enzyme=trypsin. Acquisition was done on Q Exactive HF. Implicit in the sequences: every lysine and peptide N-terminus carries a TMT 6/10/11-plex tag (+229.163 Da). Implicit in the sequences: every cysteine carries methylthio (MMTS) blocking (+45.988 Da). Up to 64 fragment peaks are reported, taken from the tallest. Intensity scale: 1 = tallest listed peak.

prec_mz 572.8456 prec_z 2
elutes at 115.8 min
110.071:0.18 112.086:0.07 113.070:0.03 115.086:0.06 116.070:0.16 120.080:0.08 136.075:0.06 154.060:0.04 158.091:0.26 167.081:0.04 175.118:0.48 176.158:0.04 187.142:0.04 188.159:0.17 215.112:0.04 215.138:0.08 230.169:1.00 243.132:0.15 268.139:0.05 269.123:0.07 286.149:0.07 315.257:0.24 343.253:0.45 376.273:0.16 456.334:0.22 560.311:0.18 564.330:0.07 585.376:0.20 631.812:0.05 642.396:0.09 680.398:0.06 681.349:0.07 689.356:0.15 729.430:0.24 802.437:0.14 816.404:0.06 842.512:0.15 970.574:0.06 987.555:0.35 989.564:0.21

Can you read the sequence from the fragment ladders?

In neutral form, the 2+ precursor at m/z 572.8456 has a mass of 1143.677 Da.

The y ions, taken from the C-terminus, build up from water plus a proton (19.018):
y1 175.118: +156.100 = R
y(n) 560.311: +385.193 = an unassigned stretch
y(n) 689.356: +129.045 = E
y(n) 802.437: +113.081 = L/I
Taking the last y ion from MH+ leaves 342.25 = L/I with the terminal +229.16

b-ion series, N-terminus onward, starting at 1.007 (a proton):
b1 343.253: +342.246 = L/I with the terminal +229.16
b2 456.334: +113.081 = L/I
b3 585.376: +129.042 = E
b4 642.396: +57.020 = G
b5 729.430: +87.034 = S
b6 842.512: +113.082 = L/I
b7 970.574: +128.062 = Q
Subtracting water and the last b ion from MH+: 156.10 = R

Calculated mass 1143.681 Da; matched peptide LLEGSLQR. The steps do not tell L from I, so the letters chosen there are not shown by the ladders.

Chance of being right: 99%
Fragment annotation:
m/z 112.09: imm. R-NH3
m/z 158.09: y1-NH3
m/z 175.12: y1
m/z 215.14: LE-CO internal
m/z 230.17: whole tag
m/z 243.13: LE internal
m/z 286.15: y2-NH3
m/z 315.26: a1
m/z 343.25: b1
m/z 456.33: b2
m/z 560.31: y5
m/z 564.33: precursor-NH3^2
m/z 585.38: b3
m/z 642.40: b4
m/z 689.36: y6
m/z 729.43: b5
m/z 802.44: y7
m/z 842.51: b6
m/z 970.57: b7